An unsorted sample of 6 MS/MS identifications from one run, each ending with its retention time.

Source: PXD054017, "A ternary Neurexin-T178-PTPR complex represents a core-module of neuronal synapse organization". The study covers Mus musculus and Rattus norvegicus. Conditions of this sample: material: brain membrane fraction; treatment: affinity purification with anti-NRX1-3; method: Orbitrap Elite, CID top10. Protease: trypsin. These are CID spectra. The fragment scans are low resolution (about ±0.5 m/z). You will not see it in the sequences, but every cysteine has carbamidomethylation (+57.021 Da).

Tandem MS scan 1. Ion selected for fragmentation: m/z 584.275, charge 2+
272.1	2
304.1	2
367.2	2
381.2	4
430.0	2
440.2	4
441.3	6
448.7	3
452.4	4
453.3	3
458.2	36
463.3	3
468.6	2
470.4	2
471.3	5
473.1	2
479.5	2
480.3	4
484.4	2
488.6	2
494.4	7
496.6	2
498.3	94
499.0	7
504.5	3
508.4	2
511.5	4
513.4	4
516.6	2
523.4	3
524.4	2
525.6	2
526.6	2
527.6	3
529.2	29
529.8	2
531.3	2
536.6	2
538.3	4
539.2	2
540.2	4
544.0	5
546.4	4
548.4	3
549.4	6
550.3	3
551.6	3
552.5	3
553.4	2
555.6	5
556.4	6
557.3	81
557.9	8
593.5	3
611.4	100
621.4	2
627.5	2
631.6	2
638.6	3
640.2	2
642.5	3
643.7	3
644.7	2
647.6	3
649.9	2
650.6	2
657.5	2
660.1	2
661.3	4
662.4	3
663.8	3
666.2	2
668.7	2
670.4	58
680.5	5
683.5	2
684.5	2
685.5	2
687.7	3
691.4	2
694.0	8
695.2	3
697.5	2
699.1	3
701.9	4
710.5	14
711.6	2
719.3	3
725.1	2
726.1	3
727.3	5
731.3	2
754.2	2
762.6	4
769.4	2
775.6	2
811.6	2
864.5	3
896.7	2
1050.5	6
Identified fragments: 611.4 y5; 498.3 y4; 557.3 b4; 670.4 b5; 458.2 b3; 529.2 y8++ or a4; 710.5 y6; 1050.5 b8; 440.2 b3-H2O; 540.2 b4-NH3; 864.5 b7; 304.1 y2; 711.6 y6 iso1
Peptide: [Gln->pyro-Glu]-QCWVLGHWV
Chance of being right: 99%
Also possible: none
RT (min): 76.4

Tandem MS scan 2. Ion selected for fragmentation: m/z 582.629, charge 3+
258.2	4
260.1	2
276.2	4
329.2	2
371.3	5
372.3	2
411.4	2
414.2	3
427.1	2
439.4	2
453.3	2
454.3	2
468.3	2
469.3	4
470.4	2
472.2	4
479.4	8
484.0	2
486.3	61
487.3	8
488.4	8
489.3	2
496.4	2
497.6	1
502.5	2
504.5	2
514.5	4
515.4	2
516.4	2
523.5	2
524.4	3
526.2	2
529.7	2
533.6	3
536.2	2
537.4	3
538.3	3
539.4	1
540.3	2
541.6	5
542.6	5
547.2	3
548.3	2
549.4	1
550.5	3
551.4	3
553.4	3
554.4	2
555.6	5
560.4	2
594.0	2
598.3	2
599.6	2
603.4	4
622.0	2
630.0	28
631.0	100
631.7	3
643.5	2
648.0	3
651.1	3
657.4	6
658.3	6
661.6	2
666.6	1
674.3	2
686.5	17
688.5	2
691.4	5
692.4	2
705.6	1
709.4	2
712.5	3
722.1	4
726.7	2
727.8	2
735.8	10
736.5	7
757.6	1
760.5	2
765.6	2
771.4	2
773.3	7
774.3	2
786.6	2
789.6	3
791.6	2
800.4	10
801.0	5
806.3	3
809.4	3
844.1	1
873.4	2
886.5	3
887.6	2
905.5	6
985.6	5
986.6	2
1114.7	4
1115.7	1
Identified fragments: 631.0 y11++; 486.3 b4; 630.0 b11++; 686.5 b12++; 800.4 b14++; 735.8 b13++; 487.3 b4 iso1; 479.4 b8++; 371.3 b3; 276.2 y2; 603.4 y5; 469.3 b4-NH3; 258.2 y2-H2O; 789.6 y7; 886.5 y8-H2O; 688.5 y12++; 372.3 b3 iso1; 470.4 b4-NH3 iso1; 887.6 y8-H2O iso1
Peptide: RVDDTRVDADDIVEK
Chance of being right: 99%
Also possible: none
RT (min): 34.7

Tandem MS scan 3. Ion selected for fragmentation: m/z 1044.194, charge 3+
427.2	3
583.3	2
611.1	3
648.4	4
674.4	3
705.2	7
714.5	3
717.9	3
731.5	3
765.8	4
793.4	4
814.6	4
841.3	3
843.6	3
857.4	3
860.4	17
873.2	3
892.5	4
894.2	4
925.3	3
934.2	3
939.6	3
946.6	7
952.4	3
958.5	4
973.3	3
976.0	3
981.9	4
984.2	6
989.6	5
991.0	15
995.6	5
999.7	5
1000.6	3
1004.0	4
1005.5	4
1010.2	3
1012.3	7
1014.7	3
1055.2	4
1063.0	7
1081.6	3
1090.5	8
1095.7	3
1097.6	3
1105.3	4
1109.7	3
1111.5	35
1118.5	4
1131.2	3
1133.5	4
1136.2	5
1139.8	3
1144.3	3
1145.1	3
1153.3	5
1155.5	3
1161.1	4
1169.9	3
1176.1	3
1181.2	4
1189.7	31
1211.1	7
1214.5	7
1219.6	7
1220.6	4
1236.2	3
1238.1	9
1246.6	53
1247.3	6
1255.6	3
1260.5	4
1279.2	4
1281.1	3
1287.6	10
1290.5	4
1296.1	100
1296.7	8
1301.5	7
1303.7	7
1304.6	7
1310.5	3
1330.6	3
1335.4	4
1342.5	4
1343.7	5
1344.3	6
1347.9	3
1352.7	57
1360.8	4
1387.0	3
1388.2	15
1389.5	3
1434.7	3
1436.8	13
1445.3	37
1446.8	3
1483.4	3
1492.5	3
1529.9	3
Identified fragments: 1296.1 y23++; 1352.7 y24++; 1246.6 y22++; 1445.3 y26++; 1111.5 y19++; 1189.7 y21++; 860.4 y7; 991.0 y17++; 1388.2 y25++; 1287.6 y23-H2O++ or y23-NH3++; 1238.1 y22-H2O++ or y22-NH3++; 1090.5 y9; 1219.6 y10; 989.6 y8; 648.4 y5; 1220.6 y10 iso1; 427.2 b4; 1434.7 y12
Peptide: LQNAIVNGVLQNTETTSKETEPDCLEVK
Chance of being right: 99%
Also possible: none
RT (min): 61.4

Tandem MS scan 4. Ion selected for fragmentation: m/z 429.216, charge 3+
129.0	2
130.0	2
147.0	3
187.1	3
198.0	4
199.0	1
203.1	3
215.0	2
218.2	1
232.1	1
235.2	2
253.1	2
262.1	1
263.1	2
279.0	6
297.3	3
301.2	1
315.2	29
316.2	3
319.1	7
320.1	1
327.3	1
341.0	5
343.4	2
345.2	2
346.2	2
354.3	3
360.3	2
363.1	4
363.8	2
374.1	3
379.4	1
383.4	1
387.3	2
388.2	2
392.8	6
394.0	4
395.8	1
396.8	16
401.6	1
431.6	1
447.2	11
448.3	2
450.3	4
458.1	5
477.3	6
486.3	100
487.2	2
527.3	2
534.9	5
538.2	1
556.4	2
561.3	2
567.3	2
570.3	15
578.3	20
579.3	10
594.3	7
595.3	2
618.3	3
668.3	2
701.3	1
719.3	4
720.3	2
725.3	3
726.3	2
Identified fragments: 486.3 b8++; 315.2 y3; 570.3 b10++; 534.9 b9++; 458.1 b4; 719.3 b6; 147.0 y1; 618.3 b5; 567.3 y5; 345.2 b3; 360.3 b6++; 720.3 b6 iso1
Peptide: RTSLCTHDPAK
Chance of being right: 99%
Also possible: none
RT (min): 13.9

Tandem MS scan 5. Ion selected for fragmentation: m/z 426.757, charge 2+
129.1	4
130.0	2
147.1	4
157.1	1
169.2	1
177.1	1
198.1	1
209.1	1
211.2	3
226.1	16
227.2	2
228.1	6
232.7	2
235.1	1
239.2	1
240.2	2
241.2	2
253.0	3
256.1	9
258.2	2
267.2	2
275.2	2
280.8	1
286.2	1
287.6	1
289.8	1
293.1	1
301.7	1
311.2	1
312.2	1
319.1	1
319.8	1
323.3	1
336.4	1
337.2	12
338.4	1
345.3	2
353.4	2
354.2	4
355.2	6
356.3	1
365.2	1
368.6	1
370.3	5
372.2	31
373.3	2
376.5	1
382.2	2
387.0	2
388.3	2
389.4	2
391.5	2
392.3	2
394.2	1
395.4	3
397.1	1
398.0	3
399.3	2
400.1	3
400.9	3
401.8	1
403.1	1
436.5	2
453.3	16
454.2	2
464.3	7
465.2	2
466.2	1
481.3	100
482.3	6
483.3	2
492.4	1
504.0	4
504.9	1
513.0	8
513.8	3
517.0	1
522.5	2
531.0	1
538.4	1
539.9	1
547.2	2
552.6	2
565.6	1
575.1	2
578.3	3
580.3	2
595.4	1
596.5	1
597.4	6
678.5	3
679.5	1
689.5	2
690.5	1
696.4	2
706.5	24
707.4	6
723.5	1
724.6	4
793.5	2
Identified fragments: 481.3 b4; 372.2 y3; 706.5 b6; 453.3 a4; 256.1 b2; 464.3 b4-NH3; 707.4 b6 iso1; 355.2 y3-NH3; 597.4 y5; 228.1 a2; 147.1 y1; 354.2 y3-H2O; 578.3 b5; 465.2 b4-NH3 iso1; 689.5 b6-NH3; 258.2 y2-NH3; 373.3 y3 iso1; 356.3 y3-NH3 iso1
Peptide: RVPQPQK
Chance of being right: 99%
Also possible: none
RT (min): 8.4

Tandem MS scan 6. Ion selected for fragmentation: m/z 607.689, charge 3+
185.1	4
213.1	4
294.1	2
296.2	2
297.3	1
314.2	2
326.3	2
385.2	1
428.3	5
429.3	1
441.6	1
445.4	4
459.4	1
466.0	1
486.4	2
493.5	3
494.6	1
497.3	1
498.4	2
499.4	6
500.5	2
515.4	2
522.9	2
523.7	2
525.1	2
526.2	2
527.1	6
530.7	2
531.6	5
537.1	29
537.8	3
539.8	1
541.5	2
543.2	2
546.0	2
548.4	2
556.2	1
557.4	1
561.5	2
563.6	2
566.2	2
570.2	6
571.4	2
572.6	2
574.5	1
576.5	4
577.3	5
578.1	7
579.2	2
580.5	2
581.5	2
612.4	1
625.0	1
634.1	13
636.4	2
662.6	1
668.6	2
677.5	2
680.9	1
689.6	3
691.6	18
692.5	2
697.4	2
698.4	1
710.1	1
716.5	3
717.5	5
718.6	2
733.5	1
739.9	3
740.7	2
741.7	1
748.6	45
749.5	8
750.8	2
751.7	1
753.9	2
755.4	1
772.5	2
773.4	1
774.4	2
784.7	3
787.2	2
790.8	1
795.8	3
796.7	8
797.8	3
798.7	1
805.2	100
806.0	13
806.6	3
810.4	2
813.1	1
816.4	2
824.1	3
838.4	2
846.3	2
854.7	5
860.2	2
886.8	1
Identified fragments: 805.2 y13++; 748.6 y12++; 537.1 y13+++ or b5-H2O; 691.6 y11++; 634.1 y10++; 577.3 y9++; 854.7 y14++; 445.4 y7++; 185.1 a2; 213.1 b2; 824.1 b14++
Peptide: LVINDLTYHVRPPKR
Chance of being right: 99%
Also possible: none
RT (min): 46.9